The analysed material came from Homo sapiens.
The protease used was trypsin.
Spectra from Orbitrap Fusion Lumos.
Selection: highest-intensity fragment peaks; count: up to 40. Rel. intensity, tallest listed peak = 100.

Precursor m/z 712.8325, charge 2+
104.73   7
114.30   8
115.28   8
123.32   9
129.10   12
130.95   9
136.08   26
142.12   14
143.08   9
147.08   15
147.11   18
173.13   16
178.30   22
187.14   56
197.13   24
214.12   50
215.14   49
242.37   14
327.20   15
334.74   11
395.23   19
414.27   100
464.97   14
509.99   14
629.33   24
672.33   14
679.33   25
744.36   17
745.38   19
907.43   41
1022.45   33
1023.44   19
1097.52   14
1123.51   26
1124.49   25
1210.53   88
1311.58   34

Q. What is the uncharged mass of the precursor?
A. That works out to 1423.650 Da: (m/z − 1.00728) × 2.

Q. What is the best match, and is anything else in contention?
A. ITSTDYDSFTFK, probability 99%

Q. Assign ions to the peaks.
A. y1 +K at 147.11, y3 +TF at 395.23, y5 +SF at 629.33, y6 +D at 744.36, y7 +Y at 907.43, y8 +D at 1022.45, y9 +T at 1123.51, y10 +S at 1210.53, y11 +T at 1311.58, b2 +IT at 215.14, y1-H2O at 129.10, b2-H2O at 197.13, a2 at 187.14, Y immonium at 136.08

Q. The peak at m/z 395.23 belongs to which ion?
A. The ion y3 accounts for m/z 395.23: the last 3 residues (TFK), charge 1+.